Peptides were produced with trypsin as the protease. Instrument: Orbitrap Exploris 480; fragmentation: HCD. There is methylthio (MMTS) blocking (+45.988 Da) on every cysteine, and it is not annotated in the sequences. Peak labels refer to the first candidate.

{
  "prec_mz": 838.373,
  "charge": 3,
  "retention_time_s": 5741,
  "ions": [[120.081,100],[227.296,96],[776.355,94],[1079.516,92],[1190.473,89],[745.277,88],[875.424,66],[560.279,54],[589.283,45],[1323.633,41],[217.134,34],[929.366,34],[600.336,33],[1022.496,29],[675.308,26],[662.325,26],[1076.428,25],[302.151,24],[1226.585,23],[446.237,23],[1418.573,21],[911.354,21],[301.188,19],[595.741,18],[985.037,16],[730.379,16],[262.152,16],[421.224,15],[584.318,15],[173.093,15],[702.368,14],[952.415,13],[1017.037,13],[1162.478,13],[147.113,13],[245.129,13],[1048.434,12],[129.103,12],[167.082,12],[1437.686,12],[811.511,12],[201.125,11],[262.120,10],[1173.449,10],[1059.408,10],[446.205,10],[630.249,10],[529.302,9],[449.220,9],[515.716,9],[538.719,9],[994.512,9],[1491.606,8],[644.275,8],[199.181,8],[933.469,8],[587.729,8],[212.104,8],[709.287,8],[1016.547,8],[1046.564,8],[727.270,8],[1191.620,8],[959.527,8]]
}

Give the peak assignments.
immonium F 120.081, internal VT 201.125, internal NP 212.104, y2-NH3 245.129, internal FN 262.120, y2 262.152, internal PFG 302.151, internal PSFN 446.205, y4 446.237, internal PFGF 449.220, b9++ 538.719, y5 560.279, b10++ 595.741, b5 630.249, b11++ 644.275, y12++ 662.325, y6 675.308, b12-NH3++ 709.287, b6-H2O 727.270, b6 745.277, y7 776.355, y8 875.424, b8-H2O 911.354, b8 929.366, y9 1022.496, a9 1048.434, b9-NH3 1059.408, b9 1076.428, y10 1079.516, a10 1162.478, b10-NH3 1173.449, b10 1190.473, y11 1226.585, y12 1323.633, y13 1437.686, b13 1491.606

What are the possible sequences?
NDRDEDPSFNPFGFVTDNPSSR - 99%

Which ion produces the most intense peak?
You are looking at immonium F at m/z 120.081, which corresponds to the immonium ion of phenylalanine.

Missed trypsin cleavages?
1, located after R3.

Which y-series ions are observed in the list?
y2, y4, y5, y6, y7, y8, y9, y10, y11, y12 and y13.